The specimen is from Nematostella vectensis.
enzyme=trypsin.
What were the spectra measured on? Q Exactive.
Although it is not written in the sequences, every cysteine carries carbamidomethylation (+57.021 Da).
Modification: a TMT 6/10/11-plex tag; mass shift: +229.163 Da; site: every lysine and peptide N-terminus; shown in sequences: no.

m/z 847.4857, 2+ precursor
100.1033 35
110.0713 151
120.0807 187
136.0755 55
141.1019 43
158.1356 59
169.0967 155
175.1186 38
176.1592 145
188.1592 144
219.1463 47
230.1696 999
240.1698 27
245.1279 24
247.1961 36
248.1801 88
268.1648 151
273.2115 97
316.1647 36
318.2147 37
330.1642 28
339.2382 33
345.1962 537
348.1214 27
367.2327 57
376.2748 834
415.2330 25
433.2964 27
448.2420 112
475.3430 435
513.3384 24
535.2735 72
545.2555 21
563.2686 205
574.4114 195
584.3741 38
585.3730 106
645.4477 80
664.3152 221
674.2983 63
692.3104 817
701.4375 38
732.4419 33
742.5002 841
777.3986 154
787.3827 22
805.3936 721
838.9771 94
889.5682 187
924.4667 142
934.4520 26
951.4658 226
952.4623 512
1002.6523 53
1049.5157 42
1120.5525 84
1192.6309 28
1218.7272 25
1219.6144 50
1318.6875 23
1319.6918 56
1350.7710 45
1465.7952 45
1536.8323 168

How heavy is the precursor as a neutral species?
Neutral mass = 2 × (m/z − 1.00728) = 1692.957 Da.

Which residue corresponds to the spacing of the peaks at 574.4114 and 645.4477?
Between the peaks lies a gap of 71.0363, matching alanine (A), for which the residue mass is 71.0371.

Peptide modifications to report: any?
No, there is none to report.

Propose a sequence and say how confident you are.
DMSELFPAVVK (99%)

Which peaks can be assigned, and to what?
120.0807 imm. F | 141.1019 int(PA-CO) | 169.0967 int(PA) | 230.1696 cleaved tag | 245.1279 int(FP) | 268.1648 int(PAV) | 316.1647 int(FPA) | 330.1642 int(SEL) | 345.1962 b1 | 348.1214 int(MSE) | 367.2327 int(PAVV) | 376.2748 y1 | 415.2330 int(FPAV) | 448.2420 a2 | 475.3430 y2 | 535.2735 a3 | 545.2555 b3-H2O | 563.2686 b3 | 574.4114 y3 | 645.4477 y4 | 664.3152 a4 | 674.2983 b4-H2O | 692.3104 b4 | 742.5002 y5 | 777.3986 a5 | 787.3827 b5-H2O | 805.3936 b5 | 889.5682 y6 | 924.4667 a6 | 934.4520 b6-H2O | 952.4623 b6 | 1002.6523 y7 | 1049.5157 b7 | 1120.5525 b8 | 1218.7272 y9 | 1219.6144 b9 | 1318.6875 b10

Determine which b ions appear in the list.
b1, b3, b4, b5, b6, b7, b8, b9 and b10.

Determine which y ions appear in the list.
y1, y2, y3, y4, y5, y6, y7 and y9.